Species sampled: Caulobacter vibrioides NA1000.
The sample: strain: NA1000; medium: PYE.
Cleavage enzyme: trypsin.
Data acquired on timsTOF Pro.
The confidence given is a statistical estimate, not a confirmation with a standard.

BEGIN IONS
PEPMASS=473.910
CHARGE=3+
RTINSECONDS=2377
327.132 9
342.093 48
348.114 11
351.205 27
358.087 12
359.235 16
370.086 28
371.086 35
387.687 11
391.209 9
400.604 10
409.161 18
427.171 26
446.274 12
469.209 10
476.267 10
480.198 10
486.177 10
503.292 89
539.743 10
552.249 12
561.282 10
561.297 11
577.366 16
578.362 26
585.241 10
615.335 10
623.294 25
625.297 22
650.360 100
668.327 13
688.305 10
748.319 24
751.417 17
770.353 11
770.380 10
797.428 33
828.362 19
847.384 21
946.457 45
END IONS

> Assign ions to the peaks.
  359.235 y3 +ALR
  446.274 y4 +S
  503.292 y5 +G
  650.360 y6 +F
  797.428 y7 +F
  427.171 b4
  623.294 b6 +PV
  770.353 b7 +F
  409.161 b4-H2O

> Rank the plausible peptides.
GHMTPVFFGSALR - very high, 99%

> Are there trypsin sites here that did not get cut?
No.

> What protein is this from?
Peptide chain release factor 3 (prfC, A0A0H3C769), residues 250 to 262.

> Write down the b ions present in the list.
b4, b6 and b7.

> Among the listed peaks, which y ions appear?
y3, y4, y5, y6 and y7.